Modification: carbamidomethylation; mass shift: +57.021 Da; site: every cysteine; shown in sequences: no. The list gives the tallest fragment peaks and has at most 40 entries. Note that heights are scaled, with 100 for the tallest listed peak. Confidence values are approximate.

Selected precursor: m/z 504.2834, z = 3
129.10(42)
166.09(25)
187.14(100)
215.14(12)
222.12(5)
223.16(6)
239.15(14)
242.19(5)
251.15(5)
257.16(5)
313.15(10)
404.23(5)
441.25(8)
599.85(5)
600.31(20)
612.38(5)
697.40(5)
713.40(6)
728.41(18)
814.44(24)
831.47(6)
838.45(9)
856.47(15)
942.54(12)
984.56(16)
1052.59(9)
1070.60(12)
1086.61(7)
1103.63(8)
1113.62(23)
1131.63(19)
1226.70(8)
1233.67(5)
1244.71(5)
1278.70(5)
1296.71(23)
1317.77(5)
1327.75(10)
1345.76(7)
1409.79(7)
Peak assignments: 166.09 [y(1) +F], 313.15 [y(2) +F], 441.25 [y(3) +K], 697.40 [y(5) +KQ], 1296.71 [y(11)], 1409.79 [y(12) +I], 215.14 [b(2) +TI], 612.38 [b(6)], 814.44 [b(8) +SD], 942.54 [b(9) +K], 1070.60 [b(10) +Q], 599.85 [b(11)++ +K], 1345.76 [b(12) +F], 1278.70 [y(11)-H2O], 1052.59 [b(10)-H2O], 1327.75 [b(12)-H2O], 187.14 [a(2)], 1317.77 [a(12)], 257.16 [KQ internal], 404.23 [QKF internal]
Leading candidate: TIVRAASDKQKFF
Conf.: 0.99
Not ruled out: none close
Calculated mass: 1509.8304 Da | Intensity explained: 55% | Organism: Caenorhabditis elegans | Residues the ladder does not order: V3-A6, S7-D8

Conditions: Species: Caenorhabditis elegans. Conditions of this sample: strain: syp-4::ha(ie29); gfp::cosa-1(meIs8); genotype: HA-tagged SYP-4, GFP-tagged COSA-1; material: meiotic nuclei from germline; time: young adult (48 hours after L1); medium: peptone-enriched nematode growth medium with E. coli OP50; treatment: bait: anti-HA antibody (SYP-4::HA); extract: anti-HA immunoprecipitation, in-gel digestion. Enzyme: chymotrypsin.